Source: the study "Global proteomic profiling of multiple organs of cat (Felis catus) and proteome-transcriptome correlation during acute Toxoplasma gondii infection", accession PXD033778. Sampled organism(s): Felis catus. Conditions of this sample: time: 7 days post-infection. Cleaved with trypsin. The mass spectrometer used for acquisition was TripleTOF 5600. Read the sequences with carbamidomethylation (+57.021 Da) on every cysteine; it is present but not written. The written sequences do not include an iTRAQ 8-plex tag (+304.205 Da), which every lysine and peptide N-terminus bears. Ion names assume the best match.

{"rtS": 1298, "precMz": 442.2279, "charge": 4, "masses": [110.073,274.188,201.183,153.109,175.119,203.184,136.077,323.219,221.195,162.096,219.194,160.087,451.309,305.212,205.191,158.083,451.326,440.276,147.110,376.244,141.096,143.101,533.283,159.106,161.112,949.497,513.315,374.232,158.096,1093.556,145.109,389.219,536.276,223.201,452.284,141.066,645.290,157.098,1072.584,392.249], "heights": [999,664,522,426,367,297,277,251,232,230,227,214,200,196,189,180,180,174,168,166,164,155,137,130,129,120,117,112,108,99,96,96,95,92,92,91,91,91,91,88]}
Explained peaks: 110.073: imm. H | 175.119: y(1) | 274.188: y(2) | 305.212: tag ion | 389.219: y(3) | 452.284: b(1) | 536.276: y(4) | 949.497: b(5) | 1093.556: b(7)
ID: FERPDGSHFDVR
Estimated probability: 99%
Calculated monoisotopic mass: 1764.8850 Da
Share of listed intensity explained: 33%
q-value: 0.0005
Protein match: ApaG domain-containing protein (POLDIP2, A0ABI8A3A0)
Protein's organism: Felis catus
Precursor neutral mass: 1764.882 Da